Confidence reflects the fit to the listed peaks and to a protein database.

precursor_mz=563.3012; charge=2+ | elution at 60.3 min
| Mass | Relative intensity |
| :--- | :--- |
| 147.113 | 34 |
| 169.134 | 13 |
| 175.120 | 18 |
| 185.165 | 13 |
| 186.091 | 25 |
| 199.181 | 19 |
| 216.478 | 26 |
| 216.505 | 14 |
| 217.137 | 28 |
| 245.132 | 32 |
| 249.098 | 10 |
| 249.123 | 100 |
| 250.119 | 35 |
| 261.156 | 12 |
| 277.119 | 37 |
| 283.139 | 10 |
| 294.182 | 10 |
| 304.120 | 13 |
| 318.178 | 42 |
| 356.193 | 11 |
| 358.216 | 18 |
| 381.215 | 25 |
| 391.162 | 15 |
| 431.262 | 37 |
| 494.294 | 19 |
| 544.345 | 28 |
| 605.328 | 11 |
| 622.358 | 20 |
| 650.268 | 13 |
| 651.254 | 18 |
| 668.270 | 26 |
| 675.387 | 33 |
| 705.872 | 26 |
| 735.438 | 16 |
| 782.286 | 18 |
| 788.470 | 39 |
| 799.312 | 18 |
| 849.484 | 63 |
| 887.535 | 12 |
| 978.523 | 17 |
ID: FENLQLSFK
Reliability: 99%
Alternative assignments: none in contention
PTMs: none | Formula: C53H80N12O15 | Calculated mass: 1124.5866 Da | Mass error: +1.1 ppm | Matched intensity: 39% | Cleavages seen: 8 of 8 | Measured neutral mass: 1124.588 Da | Residues whose order the peaks leave open: none
Annotation: 147.113 = y1; 249.123 = a2; 277.119 = b2; 294.182 = y2; 356.193 = int NLQ; 381.215 = y3; 391.162 = b3; 494.294 = y4; 605.328 = y5-NH3; 622.358 = y5; 735.438 = y6; 849.484 = y7; 978.523 = y8
Probable second peptide in the scan: QHSNSNMVIMLIGNK (3+), giving 261.156 = y2; 318.178 = y3; 431.262 = y4; 544.345 = y5; 675.387 = y6; 788.470 = y7; 799.312 = b7; 887.535 = y8

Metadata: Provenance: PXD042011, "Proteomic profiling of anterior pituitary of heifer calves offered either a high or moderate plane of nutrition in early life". Species: Bos taurus. Sample conditions: material: anterior pituitary; time: 21 weeks of age. Protein cleavage by trypsin. Fragmentation: HCD; instrument: Q Exactive HF.